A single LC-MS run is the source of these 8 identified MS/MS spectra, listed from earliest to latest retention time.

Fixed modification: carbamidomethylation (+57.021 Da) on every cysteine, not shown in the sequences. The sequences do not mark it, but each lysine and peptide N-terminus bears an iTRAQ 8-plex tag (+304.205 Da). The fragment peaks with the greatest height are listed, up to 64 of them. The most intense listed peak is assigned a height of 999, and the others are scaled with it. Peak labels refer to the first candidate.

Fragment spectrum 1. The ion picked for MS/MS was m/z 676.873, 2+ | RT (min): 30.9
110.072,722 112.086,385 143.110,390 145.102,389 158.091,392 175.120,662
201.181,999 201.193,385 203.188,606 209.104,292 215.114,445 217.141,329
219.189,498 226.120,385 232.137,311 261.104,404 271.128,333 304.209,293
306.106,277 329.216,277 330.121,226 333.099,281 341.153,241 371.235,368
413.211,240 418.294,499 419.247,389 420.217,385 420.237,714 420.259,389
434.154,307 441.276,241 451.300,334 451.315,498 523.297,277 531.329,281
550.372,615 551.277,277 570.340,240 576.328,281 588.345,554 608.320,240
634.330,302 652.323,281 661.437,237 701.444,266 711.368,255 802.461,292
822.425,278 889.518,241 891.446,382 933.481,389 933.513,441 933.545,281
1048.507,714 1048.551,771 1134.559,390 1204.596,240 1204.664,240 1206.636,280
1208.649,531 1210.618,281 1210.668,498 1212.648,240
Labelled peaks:
- 112.086: immonium R-NH3
- 158.091: y1-NH3
- 175.120: y1
- 215.114: y2-NH3
- 232.137: y2
- 420.237: b1
- 531.329: y5
- 551.277: b2
- 570.340: y6-H2O
- 588.345: y6
- 634.330: b3-H2O
- 652.323: b3
- 701.444: y7
- 802.461: y8
- 822.425: b5
- 891.446: b6-H2O
- 933.513: y9
Candidates:
#1 DMTLGSVLGR (very high)
Precursor neutral mass: 1351.731 Da

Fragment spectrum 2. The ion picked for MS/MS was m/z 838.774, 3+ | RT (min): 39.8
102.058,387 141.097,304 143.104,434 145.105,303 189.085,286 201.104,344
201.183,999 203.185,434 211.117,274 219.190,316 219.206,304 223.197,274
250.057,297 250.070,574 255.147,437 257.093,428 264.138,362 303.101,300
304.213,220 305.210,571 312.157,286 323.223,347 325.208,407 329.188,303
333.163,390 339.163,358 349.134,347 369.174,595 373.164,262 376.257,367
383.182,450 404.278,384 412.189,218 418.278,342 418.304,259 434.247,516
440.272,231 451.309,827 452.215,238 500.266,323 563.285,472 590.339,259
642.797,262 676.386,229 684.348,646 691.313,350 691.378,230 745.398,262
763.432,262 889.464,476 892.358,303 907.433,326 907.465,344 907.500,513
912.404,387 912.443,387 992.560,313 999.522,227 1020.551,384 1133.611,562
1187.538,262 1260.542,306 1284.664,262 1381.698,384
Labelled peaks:
- 255.147: y2-NH3
- 305.210: cleaved tag
- 434.247: b1
- 500.266: y4
- 642.797: y12^2+
- 676.386: b3
- 684.348: y6
- 745.398: b4-H2O
- 889.464: b6-H2O
- 907.465: b6
- 912.443: y8
- 992.560: a7
- 1020.551: b7
- 1187.538: y11
Candidates:
#1 EELSSGLLPPTSSPMPSPMPR (high)
Precursor neutral mass: 2513.300 Da

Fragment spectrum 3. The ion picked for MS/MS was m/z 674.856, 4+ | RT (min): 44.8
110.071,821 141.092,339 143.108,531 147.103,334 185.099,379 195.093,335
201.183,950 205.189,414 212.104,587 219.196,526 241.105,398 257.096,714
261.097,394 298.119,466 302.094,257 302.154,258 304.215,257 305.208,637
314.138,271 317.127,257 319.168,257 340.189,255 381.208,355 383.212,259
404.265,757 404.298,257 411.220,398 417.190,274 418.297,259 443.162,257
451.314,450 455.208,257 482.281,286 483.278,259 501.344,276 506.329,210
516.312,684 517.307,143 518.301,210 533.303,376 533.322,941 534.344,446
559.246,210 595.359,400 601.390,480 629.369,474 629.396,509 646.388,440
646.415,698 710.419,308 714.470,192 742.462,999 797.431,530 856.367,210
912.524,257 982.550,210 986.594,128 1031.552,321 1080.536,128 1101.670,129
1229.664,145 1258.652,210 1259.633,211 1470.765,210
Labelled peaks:
- 110.071: immonium H
- 482.281: y4
- 516.312: b3
- 595.359: y5
- 629.396: b4
- 742.462: b5
- 982.550: y9
- 1258.652: y11
Candidates:
#1 PGGLLLGDEAPNFEANTTIGHIR (high)
Precursor neutral mass: 2695.395 Da

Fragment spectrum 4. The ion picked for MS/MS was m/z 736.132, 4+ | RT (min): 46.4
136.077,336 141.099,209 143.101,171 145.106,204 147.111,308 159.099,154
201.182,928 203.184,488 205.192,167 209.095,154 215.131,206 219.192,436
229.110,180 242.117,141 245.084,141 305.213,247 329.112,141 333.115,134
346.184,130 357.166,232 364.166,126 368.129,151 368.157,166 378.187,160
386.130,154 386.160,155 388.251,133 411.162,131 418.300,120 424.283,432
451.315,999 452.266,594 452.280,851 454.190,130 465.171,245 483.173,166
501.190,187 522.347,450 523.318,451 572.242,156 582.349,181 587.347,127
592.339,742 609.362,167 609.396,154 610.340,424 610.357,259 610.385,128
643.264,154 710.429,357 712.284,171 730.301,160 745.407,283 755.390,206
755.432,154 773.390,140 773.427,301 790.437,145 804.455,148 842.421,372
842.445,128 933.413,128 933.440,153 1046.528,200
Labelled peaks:
- 136.077: immonium Y
- 305.213: cleaved tag
- 424.283: a1
- 451.315: y1
- 452.280: b1
- 501.190: PGSGSD internal
- 522.347: y2
- 523.318: b2
- 582.349: a3
- 592.339: b3-H2O
- 609.396: y3
- 610.357: b3
- 710.429: y4
- 755.390: b4-H2O
- 773.427: b4
- 933.440: b5
- 1046.528: b6
Candidates:
#1 FASYCLTEPGSGSDAASLLTSAK (high)
Precursor neutral mass: 2940.499 Da

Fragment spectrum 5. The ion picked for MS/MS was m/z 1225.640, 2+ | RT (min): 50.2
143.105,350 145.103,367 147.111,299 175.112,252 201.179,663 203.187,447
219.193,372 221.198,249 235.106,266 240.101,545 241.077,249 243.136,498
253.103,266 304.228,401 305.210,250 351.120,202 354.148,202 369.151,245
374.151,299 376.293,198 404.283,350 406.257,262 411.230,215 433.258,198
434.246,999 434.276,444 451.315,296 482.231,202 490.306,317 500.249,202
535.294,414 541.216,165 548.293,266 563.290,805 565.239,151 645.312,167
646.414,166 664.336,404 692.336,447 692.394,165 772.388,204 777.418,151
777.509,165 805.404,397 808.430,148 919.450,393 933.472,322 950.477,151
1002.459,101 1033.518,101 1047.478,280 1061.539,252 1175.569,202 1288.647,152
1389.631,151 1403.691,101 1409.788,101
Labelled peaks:
- 305.210: cleaved tag
- 406.257: a1
- 535.294: a2
- 548.293: y4
- 563.290: b2
- 645.312: y5-NH3
- 664.336: a3
- 692.336: b3
- 772.388: y6-H2O
- 933.472: b5
- 1047.478: y8
- 1061.539: b6
- 1175.569: y9
- 1288.647: y10
Candidates:
#1 EEELQQTLQQEQNMLER (very high)
Precursor neutral mass: 2449.265 Da

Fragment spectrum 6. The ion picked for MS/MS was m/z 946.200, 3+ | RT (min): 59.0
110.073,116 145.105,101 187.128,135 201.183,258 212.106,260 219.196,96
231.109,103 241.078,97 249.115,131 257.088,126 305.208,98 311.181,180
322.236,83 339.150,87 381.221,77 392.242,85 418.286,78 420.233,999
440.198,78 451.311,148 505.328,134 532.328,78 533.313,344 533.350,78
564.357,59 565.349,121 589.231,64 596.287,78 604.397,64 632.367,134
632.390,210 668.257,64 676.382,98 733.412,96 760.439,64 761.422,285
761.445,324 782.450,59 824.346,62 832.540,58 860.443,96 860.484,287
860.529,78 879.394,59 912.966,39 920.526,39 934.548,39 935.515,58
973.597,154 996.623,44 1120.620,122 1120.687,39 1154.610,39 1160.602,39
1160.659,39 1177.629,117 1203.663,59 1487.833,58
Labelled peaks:
- 392.242: a1
- 420.233: b1
- 451.311: y1
- 505.328: a2
- 604.397: a3
- 632.390: b3
- 676.382: y3-NH3
- 761.445: b4
- 935.515: y5
- 973.597: b6
- 1160.602: y7-NH3
- 1177.629: y7
- 1487.833: y10
Candidates:
#1 DIVEVLFTQPNVELNQQNK (high)
Precursor neutral mass: 2835.578 Da

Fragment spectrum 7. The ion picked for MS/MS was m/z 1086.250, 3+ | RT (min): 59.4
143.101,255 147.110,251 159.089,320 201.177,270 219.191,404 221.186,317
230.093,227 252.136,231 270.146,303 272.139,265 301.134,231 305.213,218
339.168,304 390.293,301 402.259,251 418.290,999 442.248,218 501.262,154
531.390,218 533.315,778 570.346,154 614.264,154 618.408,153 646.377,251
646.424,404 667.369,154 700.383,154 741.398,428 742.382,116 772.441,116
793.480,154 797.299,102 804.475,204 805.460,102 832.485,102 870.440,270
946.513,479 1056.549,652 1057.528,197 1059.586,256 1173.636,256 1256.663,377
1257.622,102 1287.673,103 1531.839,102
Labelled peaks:
- 252.136: PTA-H2O internal
- 270.146: PTA internal
- 272.139: y2-NH3
- 305.213: cleaved tag
- 418.290: b1
- 533.315: b2
- 570.346: y5
- 618.408: a3
- 741.398: y7
- 832.485: b4
- 870.440: y8
- 946.513: b5
- 1056.549: y10
- 1173.636: b7
- 1256.663: y12
Candidates:
#1 LDLWNLNNDTEVPTASISVEGNPALNR (high)
Precursor neutral mass: 3255.728 Da

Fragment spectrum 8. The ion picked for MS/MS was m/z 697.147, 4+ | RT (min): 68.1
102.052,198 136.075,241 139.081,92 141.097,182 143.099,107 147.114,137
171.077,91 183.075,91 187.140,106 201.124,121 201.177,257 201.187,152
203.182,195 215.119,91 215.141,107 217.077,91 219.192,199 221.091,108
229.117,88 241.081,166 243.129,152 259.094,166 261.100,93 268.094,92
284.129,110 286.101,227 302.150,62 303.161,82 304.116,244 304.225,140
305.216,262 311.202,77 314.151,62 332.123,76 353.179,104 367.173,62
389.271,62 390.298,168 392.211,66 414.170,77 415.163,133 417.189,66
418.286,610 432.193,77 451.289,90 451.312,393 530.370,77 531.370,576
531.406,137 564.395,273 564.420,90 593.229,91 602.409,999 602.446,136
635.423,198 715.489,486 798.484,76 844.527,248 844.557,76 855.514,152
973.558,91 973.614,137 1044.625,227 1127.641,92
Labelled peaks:
- 136.075: immonium Y
- 390.298: a1
- 417.189: LSTD internal
- 451.312: y1
- 531.370: b2
- 564.395: y2
- 602.409: b3
- 715.489: b4
- 798.484: y4
- 844.527: b5
- 855.514: y5
- 1127.641: b8-H2O
Candidates:
#1 LLALEEATLSTDLQQGYALK (high)
Precursor neutral mass: 2784.559 Da

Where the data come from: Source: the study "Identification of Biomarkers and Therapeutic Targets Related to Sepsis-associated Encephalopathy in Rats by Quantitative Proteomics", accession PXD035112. The biological material was derived from Rattus norvegicus. The study looks for brain proteins altered in sepsis-associated encephalopathy in a rat model. Rats got cecal ligation and puncture (CLP) or sham surgery, whole brains were taken 24 h later, and pooled brain lysates from both groups were compared by isobaric-labelled quantitative proteomics. Digestion of the proteins employed trypsin. The mass spectrometer used for acquisition was TripleTOF 5600.